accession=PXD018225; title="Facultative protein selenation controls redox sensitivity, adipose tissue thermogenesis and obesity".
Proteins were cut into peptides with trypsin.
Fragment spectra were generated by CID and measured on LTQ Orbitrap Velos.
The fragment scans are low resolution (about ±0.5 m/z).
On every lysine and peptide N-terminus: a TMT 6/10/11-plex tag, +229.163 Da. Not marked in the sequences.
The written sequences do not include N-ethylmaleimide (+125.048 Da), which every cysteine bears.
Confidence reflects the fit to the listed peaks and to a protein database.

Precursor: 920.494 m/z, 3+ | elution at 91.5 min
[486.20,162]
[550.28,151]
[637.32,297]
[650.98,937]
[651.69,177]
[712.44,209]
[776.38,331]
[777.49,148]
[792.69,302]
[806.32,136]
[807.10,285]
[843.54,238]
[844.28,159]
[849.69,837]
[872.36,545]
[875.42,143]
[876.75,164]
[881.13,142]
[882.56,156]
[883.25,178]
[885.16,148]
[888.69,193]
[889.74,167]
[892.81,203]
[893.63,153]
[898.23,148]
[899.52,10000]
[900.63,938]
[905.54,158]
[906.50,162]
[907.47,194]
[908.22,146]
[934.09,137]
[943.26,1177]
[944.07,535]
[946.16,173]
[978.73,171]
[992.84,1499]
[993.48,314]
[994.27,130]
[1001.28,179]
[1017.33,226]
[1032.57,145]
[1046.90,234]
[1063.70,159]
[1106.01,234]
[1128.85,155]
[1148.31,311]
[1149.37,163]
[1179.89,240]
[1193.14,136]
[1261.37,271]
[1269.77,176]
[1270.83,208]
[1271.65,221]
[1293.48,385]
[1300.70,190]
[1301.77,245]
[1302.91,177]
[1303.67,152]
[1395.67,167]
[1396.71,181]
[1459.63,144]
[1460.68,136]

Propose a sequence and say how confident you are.
GDCTVLKPTLMAAVPEIM[Oxidation]DR
Confidence in the match: 0.99
Other candidates: none

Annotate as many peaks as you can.
y(6) (776.38); y(9) (1017.33); y(10) (1148.31); y(11) (1261.37); b(6) (943.26); b(7)++ (650.98); b(14)++ (992.84); y(6) M+1 (777.49); b(6) M+1 (944.07); y(10) M+1 (1149.37)

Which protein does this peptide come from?
Long-chain-fatty-acid--CoA ligase 4 (Acsl4, Q9QUJ7), residues 361 to 380.

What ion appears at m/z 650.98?
m/z 650.98 is identified as b(7)++, representing the first 7 residues (GDCTVLK), charge 2+.

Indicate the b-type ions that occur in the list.
b6, b7 and b14.